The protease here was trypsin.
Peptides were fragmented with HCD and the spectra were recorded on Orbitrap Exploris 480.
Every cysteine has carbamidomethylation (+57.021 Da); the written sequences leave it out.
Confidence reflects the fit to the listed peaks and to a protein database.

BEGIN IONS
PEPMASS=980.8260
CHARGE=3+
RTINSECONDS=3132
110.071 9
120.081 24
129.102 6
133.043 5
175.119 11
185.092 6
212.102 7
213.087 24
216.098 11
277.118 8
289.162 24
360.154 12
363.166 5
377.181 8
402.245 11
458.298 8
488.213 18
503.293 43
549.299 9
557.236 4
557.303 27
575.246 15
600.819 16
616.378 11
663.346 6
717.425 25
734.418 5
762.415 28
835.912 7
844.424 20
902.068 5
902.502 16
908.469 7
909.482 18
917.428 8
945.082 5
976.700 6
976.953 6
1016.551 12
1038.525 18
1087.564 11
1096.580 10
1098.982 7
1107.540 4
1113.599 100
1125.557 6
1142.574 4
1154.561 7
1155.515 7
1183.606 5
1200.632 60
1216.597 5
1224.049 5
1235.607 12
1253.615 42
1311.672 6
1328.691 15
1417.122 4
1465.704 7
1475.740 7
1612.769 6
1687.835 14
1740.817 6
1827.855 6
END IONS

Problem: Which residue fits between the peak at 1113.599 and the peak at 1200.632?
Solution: Gap of 87.033 observed, consistent with residue mass 87.032 for serine (S).

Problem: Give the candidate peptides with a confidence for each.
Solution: KATTFNVFESQPDFQSPNGQTITINR
Reliability: firm, 99%

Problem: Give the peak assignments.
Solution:
| m/z | ion |
|---|---|
| 1113.60 | y10 |
| 1200.63 | y11 |
| 503.29 | y4 |
| 1253.62 | b11 |
| 762.42 | b7 |
| 557.30 | y10++ |
| 717.43 | y6 |
| 120.08 | immonium F |
| 213.09 | int. PD |
| 289.16 | y2 |
| 844.42 | y15++ |
| 909.48 | b8 |
| 1038.53 | b9 |
| 488.21 | int. QPDF |
| 902.50 | y8 |
| 600.82 | y11++ |
| 1328.69 | y12 |
| 575.25 | int. PDFQS |
| 1687.84 | y15 |
| 1235.61 | b11-H2O |
| 360.15 | int. PDF |
| 1016.55 | y9 |
| 402.25 | y3 |
| 616.38 | y5 |
| 216.10 | int. SQ |
| 175.12 | y1 |
| 1096.58 | y10-NH3 |
| 549.30 | b5 |
| 277.12 | int. FE |
| 212.10 | int. PN |
| 1465.70 | b13 |
| 835.91 | y15-NH3++ |
| 1311.67 | y12-NH3 |
| 1612.77 | b14 |
| 1125.56 | b10 |
| 663.35 | b6 |
| 185.09 | int. SP |
| 1827.86 | b16 |
| 1740.82 | b15 |
| 1183.61 | y11-NH3 |
| 363.17 | int. TFN |
| 734.42 | a7 |
| 1107.54 | b10-H2O |

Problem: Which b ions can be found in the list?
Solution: b5, b6, b7, b8, b9, b10, b11, b13, b14, b15 and b16.

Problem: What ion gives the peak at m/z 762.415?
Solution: m/z 762.415 corresponds to b7, i.e. the first 7 residues (KATTFNV), charge 1+.